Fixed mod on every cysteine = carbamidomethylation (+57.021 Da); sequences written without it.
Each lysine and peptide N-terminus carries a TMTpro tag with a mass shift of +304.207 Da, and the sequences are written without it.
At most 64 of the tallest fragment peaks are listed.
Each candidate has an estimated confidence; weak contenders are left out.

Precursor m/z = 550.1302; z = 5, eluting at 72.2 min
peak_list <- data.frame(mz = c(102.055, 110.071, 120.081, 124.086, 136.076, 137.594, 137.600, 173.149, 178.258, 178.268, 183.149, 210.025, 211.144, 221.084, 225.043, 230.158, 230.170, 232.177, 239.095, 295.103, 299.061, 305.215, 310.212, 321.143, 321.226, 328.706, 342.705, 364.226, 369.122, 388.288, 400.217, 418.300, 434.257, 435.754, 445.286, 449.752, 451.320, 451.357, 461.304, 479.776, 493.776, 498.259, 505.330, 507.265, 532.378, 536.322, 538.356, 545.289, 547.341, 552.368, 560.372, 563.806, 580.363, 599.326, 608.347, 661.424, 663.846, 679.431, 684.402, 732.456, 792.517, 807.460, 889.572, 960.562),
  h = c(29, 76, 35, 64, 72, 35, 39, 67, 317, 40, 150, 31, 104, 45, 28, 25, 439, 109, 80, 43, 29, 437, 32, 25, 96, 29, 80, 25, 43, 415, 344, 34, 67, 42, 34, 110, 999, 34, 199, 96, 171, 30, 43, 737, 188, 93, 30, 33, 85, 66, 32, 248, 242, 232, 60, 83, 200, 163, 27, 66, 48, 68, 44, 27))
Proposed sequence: ELHDVDLAEVKPLVEK (high, 99%)
PTMs: only the fixed ones
Elemental formula: C106[13C]21H211N23[15N]6O36
Mass error: +1.7 ppm
Share of listed intensity explained: 61%
Cleavages seen: 14 of 15
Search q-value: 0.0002
Source protein: Protein NDRG1 (Ndrg1, Q62433)
Protein positions: 4-19
Stretches of unproven order: V10-K11
Assignments:
102.055	E immonium
110.071	H immonium
183.149	int. PL-CO
211.144	int. PL
305.215	tag ion
310.212	int. PLV
342.705	b3²⁺
400.217	b4²⁺
434.257	b1
445.286	y5²⁺
449.752	b5²⁺
451.320	y1
498.259	b6-H2O²⁺
507.265	b6²⁺
532.378	int. VK
547.341	b2
563.806	b7²⁺
580.363	y2
599.326	b8²⁺
661.424	y3-H2O
663.846	b9²⁺
679.431	y3
684.402	b3
732.456	int. AEVK
792.517	y4
889.572	y5

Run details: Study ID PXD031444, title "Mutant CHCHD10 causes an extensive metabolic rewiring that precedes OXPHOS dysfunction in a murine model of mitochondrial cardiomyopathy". Species of origin: Mus musculus. Recorded for this sample: material: heart. Digestion of the proteins employed trypsin. Recorded with HCD fragmentation (instrument: Orbitrap Fusion Lumos).